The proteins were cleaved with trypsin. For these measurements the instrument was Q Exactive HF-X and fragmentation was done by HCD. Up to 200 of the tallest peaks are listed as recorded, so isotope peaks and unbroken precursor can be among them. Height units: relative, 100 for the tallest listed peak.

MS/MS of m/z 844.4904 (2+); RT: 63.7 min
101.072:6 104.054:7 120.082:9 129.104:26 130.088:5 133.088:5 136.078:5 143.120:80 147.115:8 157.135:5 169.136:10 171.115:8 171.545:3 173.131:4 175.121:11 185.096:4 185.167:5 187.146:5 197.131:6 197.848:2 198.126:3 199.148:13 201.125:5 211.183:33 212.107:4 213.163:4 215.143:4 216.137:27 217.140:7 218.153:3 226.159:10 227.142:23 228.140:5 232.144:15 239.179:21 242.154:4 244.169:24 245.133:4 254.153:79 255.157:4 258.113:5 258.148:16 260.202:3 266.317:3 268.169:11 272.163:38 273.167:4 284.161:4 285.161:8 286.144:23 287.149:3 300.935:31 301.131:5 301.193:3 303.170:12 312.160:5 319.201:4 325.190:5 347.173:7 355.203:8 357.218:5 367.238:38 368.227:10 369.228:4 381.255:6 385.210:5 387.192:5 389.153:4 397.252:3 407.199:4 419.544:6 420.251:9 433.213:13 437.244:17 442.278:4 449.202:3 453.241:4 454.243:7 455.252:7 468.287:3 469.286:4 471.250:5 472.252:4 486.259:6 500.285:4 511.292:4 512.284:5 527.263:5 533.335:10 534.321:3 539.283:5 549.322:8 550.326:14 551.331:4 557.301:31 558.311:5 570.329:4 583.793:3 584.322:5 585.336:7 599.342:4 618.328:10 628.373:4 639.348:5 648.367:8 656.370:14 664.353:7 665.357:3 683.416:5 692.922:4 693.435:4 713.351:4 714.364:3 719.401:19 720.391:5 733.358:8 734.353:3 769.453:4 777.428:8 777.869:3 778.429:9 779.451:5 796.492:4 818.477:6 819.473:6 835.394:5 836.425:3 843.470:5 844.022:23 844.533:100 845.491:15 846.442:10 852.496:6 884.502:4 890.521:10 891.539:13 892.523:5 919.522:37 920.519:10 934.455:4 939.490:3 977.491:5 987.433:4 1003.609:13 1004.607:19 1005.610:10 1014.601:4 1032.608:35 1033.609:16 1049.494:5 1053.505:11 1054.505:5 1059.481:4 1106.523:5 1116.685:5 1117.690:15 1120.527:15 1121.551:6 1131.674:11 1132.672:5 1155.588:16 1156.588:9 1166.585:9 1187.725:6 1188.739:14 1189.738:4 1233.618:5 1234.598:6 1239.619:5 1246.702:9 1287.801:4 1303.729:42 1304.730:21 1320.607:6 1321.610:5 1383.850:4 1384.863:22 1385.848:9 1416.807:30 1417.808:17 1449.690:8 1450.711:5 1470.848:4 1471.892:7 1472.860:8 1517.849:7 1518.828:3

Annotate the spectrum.
147.115 = y(1), 218.153 = y(2), 319.201 = y(3), 420.251 = y(4), 533.335 = y(5), 648.367 = y(6), 719.401 = y(7), 818.477 = y(8), 919.522 = y(9), 1032.608 = y(10), 1131.674 = y(11), 1246.702 = y(12), 1303.729 = y(13), 1416.807 = y(14), 1517.849 = y(15), 171.115 = b(1), 272.163 = b(2), 442.278 = b(4), 557.301 = b(5), 656.370 = b(6), 769.453 = b(7), 129.104 = y(1)-H2O, 130.088 = y(1)-NH3, 201.125 = y(2)-NH3, 301.193 = y(3)-H2O, 1014.601 = y(10)-H2O, 254.153 = b(2)-H2O, 367.238 = b(3)-H2O, 539.283 = b(5)-H2O, 852.496 = b(8)-H2O, 143.120 = a(1), 244.169 = a(2), 628.373 = a(6), 185.167 = internal VI-CO, 187.146 = internal TI-CO, 197.131 = internal TI-H2O, 213.163 = internal VI, 215.143 = internal TI, 286.144 = internal IGD, 385.210 = internal IGDV, 387.192 = internal TIGD, 255.157 = b(2)-H2O 13C, 273.167 = b(2) 13C, 287.149 = internal IGD 13C, 819.473 = y(8) 13C, 920.519 = y(9) 13C, 1033.609 = y(10) 13C, 1132.672 = y(11) 13C, 1304.730 = y(13) 13C, 1417.808 = y(14) 13C

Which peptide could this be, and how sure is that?
#1 (+57.02)-LTIGDVITVADLTTAK (85%)